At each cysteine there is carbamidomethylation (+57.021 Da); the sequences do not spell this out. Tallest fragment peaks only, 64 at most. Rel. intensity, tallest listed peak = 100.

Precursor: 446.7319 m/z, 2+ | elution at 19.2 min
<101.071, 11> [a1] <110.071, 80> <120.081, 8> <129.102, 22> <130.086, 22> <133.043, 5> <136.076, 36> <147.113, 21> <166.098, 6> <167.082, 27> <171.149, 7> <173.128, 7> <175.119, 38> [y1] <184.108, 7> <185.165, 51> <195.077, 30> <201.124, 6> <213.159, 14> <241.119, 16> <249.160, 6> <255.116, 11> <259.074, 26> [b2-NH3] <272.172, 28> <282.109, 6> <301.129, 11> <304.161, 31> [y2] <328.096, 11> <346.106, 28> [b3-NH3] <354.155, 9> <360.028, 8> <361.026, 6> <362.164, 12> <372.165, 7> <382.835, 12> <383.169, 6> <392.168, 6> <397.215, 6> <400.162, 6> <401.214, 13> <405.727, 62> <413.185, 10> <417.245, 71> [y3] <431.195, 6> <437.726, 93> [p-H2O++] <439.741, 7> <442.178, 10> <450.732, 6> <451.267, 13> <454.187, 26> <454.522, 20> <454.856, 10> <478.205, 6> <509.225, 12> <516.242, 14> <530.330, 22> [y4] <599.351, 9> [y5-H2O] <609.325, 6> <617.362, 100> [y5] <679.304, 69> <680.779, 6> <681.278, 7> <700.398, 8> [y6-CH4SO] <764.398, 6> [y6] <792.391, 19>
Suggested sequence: QM[+15.9949]SLLER
ID confidence: 99%
Formula: C36H65N11O13S
Calculated mass: 891.4484 Da
Share of listed intensity explained: 35%
Backbone bonds with an ion: 6 of 6

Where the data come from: Proteolytic enzyme: trypsin. Acquisition: HCD on Orbitrap Exploris 480.